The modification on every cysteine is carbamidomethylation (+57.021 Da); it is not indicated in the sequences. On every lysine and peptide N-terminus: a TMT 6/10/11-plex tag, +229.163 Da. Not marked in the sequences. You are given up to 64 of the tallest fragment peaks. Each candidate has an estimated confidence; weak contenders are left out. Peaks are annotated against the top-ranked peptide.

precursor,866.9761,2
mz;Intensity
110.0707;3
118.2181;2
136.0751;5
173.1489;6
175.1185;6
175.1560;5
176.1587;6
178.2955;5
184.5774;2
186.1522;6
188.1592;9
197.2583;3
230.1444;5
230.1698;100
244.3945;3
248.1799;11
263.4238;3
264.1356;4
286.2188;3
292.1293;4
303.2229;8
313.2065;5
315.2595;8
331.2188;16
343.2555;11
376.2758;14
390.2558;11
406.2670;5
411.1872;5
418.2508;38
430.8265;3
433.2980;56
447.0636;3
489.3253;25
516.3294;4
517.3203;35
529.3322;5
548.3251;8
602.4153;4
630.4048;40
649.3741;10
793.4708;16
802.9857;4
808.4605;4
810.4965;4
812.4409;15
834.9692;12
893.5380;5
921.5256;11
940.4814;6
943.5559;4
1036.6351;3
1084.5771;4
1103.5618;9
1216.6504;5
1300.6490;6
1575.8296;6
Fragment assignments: 376.2758 = y1; 433.2980 = y2; 548.3251 = y3; 649.3741 = y4; 812.4409 = y5; 1103.5618 = y7; 1216.6504 = y8; 331.2188 = b1; 418.2508 = b2; 517.3203 = b3; 630.4048 = b4; 793.4708 = b5; 921.5256 = b6; 303.2229 = a1; 390.2558 = a2; 489.3253 = a3; 264.1356 = internal-YQ-CO; 292.1293 = internal-YQ; 136.0751 = Imm-Y; 230.1698 = whole tag
Leading candidate: TSVLYQYTDGK
Confidence: 0.99
PTMs: only the fixed ones
Formula: C73[13C]8H127N15[15N]2O24
Calculated monoisotopic mass: 1731.9449 Da
Share of listed intensity explained: 70%
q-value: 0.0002

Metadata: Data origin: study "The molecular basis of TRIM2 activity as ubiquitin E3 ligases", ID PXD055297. The study's record names Homo sapiens and Mus musculus. Recorded for this sample: method: TMT isobaric labelling, high pH reversed-phase fractionation, nanoLC-MS/MS DDA; fraction: fraction 3. The digestion used trypsin. Fragmentation was done with HCD.